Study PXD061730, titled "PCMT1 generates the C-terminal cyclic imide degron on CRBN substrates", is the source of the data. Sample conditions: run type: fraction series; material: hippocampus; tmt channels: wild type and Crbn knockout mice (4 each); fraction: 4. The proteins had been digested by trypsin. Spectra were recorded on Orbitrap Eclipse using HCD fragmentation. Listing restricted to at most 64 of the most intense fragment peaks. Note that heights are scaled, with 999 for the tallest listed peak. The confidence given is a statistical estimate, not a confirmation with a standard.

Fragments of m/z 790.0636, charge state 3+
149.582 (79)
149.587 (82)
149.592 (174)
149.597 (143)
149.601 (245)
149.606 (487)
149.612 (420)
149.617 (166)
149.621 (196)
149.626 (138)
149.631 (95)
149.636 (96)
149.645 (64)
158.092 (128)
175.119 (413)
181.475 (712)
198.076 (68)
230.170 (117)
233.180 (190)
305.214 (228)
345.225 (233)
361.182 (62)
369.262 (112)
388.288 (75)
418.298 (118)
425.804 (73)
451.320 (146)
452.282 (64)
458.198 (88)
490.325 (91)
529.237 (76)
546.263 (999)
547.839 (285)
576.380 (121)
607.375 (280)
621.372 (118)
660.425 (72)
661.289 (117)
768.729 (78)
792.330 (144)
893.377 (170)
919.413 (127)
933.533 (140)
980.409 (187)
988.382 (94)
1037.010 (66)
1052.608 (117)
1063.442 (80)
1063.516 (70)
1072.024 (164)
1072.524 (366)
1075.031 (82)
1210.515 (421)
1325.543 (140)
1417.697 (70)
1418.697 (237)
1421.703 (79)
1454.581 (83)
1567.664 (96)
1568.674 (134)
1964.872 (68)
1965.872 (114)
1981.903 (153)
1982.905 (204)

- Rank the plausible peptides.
  1. [+304.2071]-K[+304.2071]LEDFM[+15.9949]STMDANGER - 99%

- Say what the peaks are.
  y1-NH3 158.09 | y1 175.12 | cleaved tag 305.21 | y3 361.18 | b1^2+ 369.26 | b2^2+ 425.80 | y4-NH3 458.20 | b3^2+ 490.33 | y5-NH3 529.24 | y5 546.26 | b4^2+ 547.84 | b5^2+ 621.37 | y6 661.29 | parent-CH4SO^3+ 768.73 | y7 792.33 | y8 893.38 | y9 980.41 | y10-CH4SO 1063.44 | y11-CH4SO 1210.52 | y12-CH4SO 1325.54 | y13-CH4SO 1454.58 | y14-CH4SO 1567.66 | y14-CH4SO M+1 1568.67